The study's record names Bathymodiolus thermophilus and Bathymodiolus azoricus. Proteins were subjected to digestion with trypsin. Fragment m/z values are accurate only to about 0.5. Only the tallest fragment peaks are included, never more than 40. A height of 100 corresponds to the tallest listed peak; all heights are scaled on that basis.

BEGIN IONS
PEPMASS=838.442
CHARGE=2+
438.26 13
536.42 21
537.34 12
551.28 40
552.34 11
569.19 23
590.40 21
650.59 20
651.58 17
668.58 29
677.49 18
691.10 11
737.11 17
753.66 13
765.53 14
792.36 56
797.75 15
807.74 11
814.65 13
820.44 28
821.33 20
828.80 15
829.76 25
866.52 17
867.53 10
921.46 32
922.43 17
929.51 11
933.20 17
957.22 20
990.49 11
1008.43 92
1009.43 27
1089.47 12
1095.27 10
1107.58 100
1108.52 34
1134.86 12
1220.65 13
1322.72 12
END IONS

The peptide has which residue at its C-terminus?
It is lysine (K).

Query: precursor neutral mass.
1674.869 Da; that is (m/z − 1.00728) times 2.

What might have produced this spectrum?
AVIATIVSEDSNDTLK (0.99)

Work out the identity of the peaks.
{"590.40": "y5", "677.49": "y6", "792.36": "y7", "921.46": "y8", "1008.43": "y9", "1107.58": "y10", "1220.65": "y11", "753.66": "y14²⁺", "569.19": "b6", "668.58": "b7", "990.49": "y9-H2O", "1089.47": "y10-H2O", "438.26": "b5-H2O", "551.28": "b6-H2O", "650.59": "b7-H2O", "866.52": "b9-H2O", "829.76": "precursor-H2O²⁺", "552.34": "b6-H2O+i", "867.53": "b9-H2O+i", "922.43": "y8+i", "1009.43": "y9+i", "1108.52": "y10+i"}

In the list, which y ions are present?
y5, y6, y7, y8, y9, y10, y11 and y14.

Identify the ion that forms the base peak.
The signal at m/z 1107.58 is annotated y10: the last 10 residues (VSEDSNDTLK), charge 1+.

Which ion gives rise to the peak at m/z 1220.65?
m/z 1220.65 corresponds to y11, i.e. the last 11 residues (IVSEDSNDTLK), charge 1+.